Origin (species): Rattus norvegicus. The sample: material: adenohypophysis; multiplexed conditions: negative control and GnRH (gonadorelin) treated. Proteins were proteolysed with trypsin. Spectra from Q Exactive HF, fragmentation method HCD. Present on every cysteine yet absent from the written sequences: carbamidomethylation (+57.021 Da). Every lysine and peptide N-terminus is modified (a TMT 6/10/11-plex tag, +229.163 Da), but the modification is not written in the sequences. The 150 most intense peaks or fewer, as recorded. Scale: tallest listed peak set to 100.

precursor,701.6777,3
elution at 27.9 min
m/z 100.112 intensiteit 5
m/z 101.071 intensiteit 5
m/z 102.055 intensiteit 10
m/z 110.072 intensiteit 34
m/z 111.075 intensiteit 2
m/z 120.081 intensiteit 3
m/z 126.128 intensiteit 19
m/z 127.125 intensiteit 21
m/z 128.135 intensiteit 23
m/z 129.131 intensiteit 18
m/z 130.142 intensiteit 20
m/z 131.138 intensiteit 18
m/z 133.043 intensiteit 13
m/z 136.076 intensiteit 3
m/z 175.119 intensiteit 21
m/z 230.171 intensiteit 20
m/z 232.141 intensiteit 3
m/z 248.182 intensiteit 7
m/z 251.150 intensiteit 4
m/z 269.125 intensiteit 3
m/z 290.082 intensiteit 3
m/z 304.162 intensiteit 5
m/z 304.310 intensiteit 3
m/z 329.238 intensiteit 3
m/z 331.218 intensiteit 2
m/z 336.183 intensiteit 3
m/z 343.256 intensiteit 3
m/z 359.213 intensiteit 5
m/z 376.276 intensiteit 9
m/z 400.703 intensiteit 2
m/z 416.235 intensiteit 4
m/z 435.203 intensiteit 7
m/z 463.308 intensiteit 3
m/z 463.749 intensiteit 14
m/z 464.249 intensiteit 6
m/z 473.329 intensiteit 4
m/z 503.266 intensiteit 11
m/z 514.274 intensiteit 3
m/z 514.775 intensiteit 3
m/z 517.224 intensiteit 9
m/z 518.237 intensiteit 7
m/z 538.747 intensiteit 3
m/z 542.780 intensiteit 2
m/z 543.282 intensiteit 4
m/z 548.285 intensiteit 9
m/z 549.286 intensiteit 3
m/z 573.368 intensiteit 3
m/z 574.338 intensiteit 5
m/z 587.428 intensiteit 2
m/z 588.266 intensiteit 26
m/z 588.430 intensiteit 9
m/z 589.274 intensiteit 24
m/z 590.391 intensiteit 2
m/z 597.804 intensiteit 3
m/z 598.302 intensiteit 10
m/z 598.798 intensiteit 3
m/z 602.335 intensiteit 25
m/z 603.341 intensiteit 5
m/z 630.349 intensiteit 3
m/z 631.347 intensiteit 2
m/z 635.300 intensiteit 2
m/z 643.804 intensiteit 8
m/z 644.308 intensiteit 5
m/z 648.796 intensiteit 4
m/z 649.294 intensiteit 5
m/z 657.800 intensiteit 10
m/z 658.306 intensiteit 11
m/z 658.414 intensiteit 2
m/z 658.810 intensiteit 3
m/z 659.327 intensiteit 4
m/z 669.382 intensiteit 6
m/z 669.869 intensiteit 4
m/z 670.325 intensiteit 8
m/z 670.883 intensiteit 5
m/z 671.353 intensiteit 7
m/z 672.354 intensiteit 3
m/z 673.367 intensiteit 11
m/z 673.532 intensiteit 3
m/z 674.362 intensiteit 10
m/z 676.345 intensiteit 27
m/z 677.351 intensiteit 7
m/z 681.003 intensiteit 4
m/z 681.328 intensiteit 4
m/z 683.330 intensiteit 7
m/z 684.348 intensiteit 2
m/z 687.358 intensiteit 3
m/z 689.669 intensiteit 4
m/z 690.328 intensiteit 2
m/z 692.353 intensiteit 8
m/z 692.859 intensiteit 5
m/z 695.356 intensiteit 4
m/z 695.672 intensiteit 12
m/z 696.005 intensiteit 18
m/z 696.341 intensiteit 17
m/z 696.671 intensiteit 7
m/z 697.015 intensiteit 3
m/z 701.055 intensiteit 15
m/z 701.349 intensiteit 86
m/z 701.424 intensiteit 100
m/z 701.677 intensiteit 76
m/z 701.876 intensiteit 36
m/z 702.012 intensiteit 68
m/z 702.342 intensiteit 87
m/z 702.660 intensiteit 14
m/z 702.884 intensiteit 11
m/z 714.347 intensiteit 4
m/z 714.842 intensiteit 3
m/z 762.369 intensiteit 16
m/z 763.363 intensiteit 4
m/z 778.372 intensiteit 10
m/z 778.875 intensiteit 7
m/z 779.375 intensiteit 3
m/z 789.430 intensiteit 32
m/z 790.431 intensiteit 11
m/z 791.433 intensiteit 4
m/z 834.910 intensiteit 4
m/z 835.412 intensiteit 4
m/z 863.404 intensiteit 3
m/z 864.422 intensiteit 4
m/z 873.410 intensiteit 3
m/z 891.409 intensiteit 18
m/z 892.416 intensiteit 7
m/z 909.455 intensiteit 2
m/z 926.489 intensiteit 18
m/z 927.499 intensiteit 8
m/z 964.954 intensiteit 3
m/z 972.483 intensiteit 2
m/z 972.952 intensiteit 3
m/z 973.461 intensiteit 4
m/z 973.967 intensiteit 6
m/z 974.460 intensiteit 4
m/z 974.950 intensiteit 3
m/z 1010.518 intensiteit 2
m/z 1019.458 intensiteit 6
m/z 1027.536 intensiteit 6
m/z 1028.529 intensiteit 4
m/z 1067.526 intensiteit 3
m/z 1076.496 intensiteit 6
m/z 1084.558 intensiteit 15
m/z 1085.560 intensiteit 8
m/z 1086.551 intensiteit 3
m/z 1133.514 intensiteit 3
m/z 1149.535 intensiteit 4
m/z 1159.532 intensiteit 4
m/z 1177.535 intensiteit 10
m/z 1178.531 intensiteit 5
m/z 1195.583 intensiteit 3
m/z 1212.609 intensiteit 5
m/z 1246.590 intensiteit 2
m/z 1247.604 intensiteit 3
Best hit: EGSVCEQGTHLQLMER, probability 99%
Monoisotopic mass: 2102.0088 Da
Precursor mass error: +1.2 ppm
Matched intensity: 61%
Bonds covered: 15 of 15
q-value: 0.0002
Observed mass: 2102.011 Da
Ions assigned: immonium Q 101.071, immonium E 102.055, immonium H 110.072, immonium H M+1 111.075, reporter ion 126.128, reporter ion 127.125, reporter ion 128.135, reporter ion 129.131, reporter ion 130.142, reporter ion 131.138, immonium C(cam) 133.043, y1 175.119, whole tag 230.171, internal HL 251.150, internal CE 290.082, y2 304.162, a1 331.218, b1 359.213, b2 416.235, y3 435.203, y7^2 463.749, y7^2 M+1 464.249, b3 503.266, y8^2 514.274, y8^2 M+1 514.775, y9^2 542.780, y4 548.285, y4 M+1 549.286, a4 574.338, y10-H2O^2 597.804, y10-NH3^2 598.302, b4 602.335, b4 M+1 603.341, b10-H2O^2 648.796, b10-NH3^2 649.294, b10^2 657.800, b10^2 M+1 658.306, b10^2 M+2 658.810, y5 676.345, y5 M+1 677.351, precursor-H2O^3 695.672, precursor-NH3^3 696.005, precursor-NH3^3 M+1 696.341, precursor-NH3^3 M+2 696.671, precursor^3 701.677, precursor^3 M+1 702.012, precursor^3 M+2 702.342, b11^2 714.347, b11^2 M+1 714.842, b5 762.369, b12^2 778.372, b12^2 M+1 778.875, b12^2 M+2 779.375, y6 789.430, y6 M+1 790.431, y6 M+2 791.433, b13^2 834.910, b13^2 M+1 835.412, b6 891.409, b6 M+1 892.416, y7-NH3 909.455, y7 926.489, y7 M+1 927.499, b15^2 964.954, y8-NH3 1010.518, b7 1019.458, y8 1027.536, y9-NH3 1067.526, b8 1076.496, y9 1084.558, y9 M+1 1085.560, a9 1149.535, b9-H2O 1159.532, b9 1177.535, b9 M+1 1178.531, y10-NH3 1195.583, y10 1212.609